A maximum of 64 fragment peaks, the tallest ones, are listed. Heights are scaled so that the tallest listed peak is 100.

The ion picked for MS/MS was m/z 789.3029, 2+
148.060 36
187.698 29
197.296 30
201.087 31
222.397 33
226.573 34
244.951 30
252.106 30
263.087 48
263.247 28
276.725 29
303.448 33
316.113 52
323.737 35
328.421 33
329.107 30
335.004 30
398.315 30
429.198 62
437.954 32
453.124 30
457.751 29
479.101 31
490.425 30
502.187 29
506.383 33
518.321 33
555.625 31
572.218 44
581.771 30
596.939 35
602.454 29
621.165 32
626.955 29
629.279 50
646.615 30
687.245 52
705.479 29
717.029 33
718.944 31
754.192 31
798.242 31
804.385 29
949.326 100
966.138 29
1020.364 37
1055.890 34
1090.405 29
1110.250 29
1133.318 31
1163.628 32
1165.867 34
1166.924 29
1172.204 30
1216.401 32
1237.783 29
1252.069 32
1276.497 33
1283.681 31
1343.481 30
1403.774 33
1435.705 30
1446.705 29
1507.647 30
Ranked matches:
1) AEDLEAPTEDEDDE, 99%
Modified residues: none; Formula: C62H92N14O34; Calculated monoisotopic mass: 1576.5900 Da; Precursor mass error: +0.8 ppm; Bond coverage: 7 of 13; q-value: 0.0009; Source protein: Uncharacterized protein (CHLRE_12g496700v5, A8JGN2); Protein's organism: Chlamydomonas reinhardtii; Observed mass: 1576.591 Da; Stretches of unproven order: A1-E2, P7-D12
Fragment matches: 148.06 = y1 +E, 263.09 = y2 +D, 949.33 = y8, 1020.36 = y9 +A, 201.09 = b2 +AE, 316.11 = b3 +D, 429.20 = b4 +L, 629.28 = b6 +EA

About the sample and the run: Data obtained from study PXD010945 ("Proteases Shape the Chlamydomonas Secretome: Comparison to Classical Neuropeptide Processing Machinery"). The sample was taken from Chlamydomonas reinhardtii. Conditions of this sample: material: soluble secretome of mating gametes; extract: SDS-PAGE gel slice, tryptic digest. Cleaved with trypsin. Analysis was carried out on Orbitrap Fusion.